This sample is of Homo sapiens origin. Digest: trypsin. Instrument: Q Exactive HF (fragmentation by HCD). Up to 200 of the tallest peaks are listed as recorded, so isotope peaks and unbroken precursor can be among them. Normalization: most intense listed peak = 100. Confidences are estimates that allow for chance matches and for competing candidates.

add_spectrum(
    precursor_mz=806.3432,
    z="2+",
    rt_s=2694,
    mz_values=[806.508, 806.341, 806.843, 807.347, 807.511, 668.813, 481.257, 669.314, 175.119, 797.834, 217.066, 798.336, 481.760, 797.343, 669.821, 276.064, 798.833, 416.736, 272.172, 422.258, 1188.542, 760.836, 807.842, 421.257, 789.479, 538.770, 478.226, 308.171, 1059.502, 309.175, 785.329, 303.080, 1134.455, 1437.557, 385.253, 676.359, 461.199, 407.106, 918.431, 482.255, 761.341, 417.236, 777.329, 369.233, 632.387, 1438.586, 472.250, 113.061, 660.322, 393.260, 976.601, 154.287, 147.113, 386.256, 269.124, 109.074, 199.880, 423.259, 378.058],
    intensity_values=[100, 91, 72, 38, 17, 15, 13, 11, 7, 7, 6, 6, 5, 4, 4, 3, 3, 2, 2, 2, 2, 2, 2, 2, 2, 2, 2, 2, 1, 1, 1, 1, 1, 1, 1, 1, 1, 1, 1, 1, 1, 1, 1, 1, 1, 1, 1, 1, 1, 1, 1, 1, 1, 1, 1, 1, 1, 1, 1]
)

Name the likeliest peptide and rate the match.
C[Carbamidomethyl]DMEDERVVSSER
Probability correct: 99%
Lower-ranked matches: none

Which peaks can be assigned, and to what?
ion	m/z
y1	175.12
y4	478.23
y6	676.36
y7^2+	416.74
y8^2+	481.26
y9^2+	538.77
y11^2+	668.81
b2	276.06
b3	407.11
b9	1134.46
b12	1437.56
y4-NH3	461.20
y8-H2O^2+	472.25
y9-NH3	1059.50
y10-NH3	1188.54
precursor-H2O^2+	797.34
precursor-NH3^2+	797.83
precursor^2+	806.34
y7^2+ M+1	417.24
y8^2+ M+1	481.76
y11^2+ M+1	669.31
y11^2+ M+2	669.82
precursor-NH3^2+ M+1	798.34
precursor-NH3^2+ M+2	798.83
precursor^2+ M+1	806.84
precursor^2+ M+2	807.35
precursor^2+ M+3	807.84